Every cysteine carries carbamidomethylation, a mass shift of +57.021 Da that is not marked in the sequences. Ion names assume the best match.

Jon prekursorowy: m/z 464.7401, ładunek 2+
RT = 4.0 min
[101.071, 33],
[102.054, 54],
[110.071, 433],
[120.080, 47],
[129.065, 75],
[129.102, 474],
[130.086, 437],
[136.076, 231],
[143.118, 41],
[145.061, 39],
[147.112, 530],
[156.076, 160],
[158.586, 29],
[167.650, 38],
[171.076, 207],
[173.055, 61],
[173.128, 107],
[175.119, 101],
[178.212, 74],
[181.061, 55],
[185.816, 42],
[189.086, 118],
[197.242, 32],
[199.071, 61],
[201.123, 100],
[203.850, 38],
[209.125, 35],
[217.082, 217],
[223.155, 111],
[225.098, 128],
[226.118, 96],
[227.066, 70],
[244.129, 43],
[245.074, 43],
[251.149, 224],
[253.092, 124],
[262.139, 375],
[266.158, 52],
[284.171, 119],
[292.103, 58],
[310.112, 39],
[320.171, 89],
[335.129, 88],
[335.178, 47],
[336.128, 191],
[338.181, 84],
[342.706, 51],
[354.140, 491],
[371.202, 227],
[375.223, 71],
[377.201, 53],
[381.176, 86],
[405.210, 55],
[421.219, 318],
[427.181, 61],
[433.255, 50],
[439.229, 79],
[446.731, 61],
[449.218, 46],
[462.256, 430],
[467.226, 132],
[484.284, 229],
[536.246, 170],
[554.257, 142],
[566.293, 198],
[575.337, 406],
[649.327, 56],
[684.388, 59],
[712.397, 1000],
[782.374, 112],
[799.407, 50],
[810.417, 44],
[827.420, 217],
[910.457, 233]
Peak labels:
147.112	y1 +K
262.139	y2 +D
375.223	y3 +L
462.256	y4 +S
575.337	y5 +L
712.397	y6 +H
827.420	y7 +D
217.082	b2 +TD
354.140	b3 +H
467.226	b4 +L
554.257	b5 +S
782.374	b7 +LD
129.102	y1-H2O
130.086	y1-NH3
244.129	y2-H2O
405.210	y7-H2O++
199.071	b2-H2O
336.128	b3-H2O
449.218	b4-H2O
536.246	b5-H2O
649.327	b6-H2O
189.086	a2
439.229	a4
173.128	internal LS-CO
201.123	internal LS
223.155	internal HL-CO
225.098	internal DH-CO
251.149	internal HL
253.092	internal DH
320.171	internal HLS-H2O
338.181	internal HLS
110.071	H immonium
Match: TDHLSLDK [near certain, 99%]
PTMs: none
Molecular formula: C39H65N11O15
Monoisotopic mass: 927.4662 Da
Share of listed intensity explained: 66%
Neutral mass: 927.466 Da
Residues the ladder does not order: none

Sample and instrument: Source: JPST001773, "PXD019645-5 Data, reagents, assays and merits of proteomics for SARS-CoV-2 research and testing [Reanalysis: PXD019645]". Protease for the digest: trypsin. Source instrument: Orbitrap Fusion Lumos.